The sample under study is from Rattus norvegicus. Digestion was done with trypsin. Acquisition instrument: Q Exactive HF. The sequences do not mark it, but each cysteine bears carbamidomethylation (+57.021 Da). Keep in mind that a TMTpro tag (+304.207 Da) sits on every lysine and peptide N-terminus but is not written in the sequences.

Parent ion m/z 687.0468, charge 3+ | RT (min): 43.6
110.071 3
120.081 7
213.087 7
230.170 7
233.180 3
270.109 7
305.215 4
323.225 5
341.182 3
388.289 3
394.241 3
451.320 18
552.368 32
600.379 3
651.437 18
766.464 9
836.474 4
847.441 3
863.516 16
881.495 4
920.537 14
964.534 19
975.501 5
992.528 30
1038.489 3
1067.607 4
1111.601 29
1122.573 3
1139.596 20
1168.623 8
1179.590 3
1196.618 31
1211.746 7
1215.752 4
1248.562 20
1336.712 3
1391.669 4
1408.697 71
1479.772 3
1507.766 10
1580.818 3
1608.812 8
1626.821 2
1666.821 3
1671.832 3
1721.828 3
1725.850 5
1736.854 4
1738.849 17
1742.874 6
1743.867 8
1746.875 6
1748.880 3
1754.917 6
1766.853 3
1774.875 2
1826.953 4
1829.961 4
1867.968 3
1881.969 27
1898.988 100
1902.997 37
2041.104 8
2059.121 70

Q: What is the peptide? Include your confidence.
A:
- RGVSCQFGPDVTK, probability 99%

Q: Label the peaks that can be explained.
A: 120.08 = F immonium; 270.11 = internal-GPD; 305.22 = intact tag; 451.32 = y1; 552.37 = y2; 600.38 = b3-NH3; 651.44 = y3; 766.46 = y4; 847.44 = b5-NH3; 863.52 = y5; 920.54 = y6; 964.53 = a6; 975.50 = b6-NH3; 992.53 = b6; 1067.61 = y7; 1111.60 = a7; 1122.57 = b7-NH3; 1139.60 = b7; 1168.62 = a8; 1179.59 = b8-NH3; 1196.62 = b8; 1391.67 = b10-NH3; 1408.70 = b10; 1479.77 = a11; 1507.77 = b11; 1580.82 = y12-H2O; 1608.81 = b12; 2059.12 = precursor

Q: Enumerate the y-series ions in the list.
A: y1, y2, y3, y4, y5, y6 and y7.